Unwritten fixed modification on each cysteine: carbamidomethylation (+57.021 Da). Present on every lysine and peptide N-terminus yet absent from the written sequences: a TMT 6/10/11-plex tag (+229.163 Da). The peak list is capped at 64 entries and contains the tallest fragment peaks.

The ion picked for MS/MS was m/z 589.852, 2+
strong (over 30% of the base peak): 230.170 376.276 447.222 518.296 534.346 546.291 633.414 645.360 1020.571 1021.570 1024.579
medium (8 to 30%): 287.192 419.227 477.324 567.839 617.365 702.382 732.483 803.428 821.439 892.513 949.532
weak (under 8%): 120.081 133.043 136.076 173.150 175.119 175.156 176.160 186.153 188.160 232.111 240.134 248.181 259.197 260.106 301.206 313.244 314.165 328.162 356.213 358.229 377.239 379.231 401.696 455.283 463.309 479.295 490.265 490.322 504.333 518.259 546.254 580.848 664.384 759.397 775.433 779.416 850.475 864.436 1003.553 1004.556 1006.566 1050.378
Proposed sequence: GCVVGTK (very high)
PTMs: only the fixed ones
Share of listed intensity explained: 65%
Backbone bonds with an ion: 6 of 6
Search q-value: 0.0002
From protein: Large ribosomal subunit protein uL3 (RPL3, P39023)
Taxon: Homo sapiens
Measured neutral mass: 1177.689 Da
Marked peaks: 376.28 -> y1+, 477.32 -> y2+, 534.35 -> y3+, 633.41 -> y4+, 732.48 -> y5+, 892.51 -> y6+, 287.19 -> b1+, 447.22 -> b2+, 546.29 -> b3+, 645.36 -> b4+, 702.38 -> b5+, 803.43 -> b6+, 358.23 -> y5-NH3++, 259.20 -> a1+, 419.23 -> a2+, 518.30 -> a3+, 617.37 -> a4+, 775.43 -> a6+, 580.85 -> precursor-H2O++, 232.11 -> internal CV-CO, 260.11 -> internal CV, 133.04 -> imm C(cam), 230.17 -> intact tag

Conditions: The sample was sourced from Homo sapiens. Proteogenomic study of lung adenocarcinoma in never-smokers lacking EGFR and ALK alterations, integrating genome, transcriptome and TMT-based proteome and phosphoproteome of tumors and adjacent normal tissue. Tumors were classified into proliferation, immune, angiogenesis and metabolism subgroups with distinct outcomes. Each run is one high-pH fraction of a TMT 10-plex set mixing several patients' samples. Sample details: material: lung tissue; clinical group: never-smoker lung adenocarcinoma without EGFR or ALK alteration; extract: tryptic peptides, high-pH reversed-phase fraction, global proteome; fraction: 9. The protein sample was treated with trypsin for digestion. Spectra were recorded on Q Exactive using HCD fragmentation.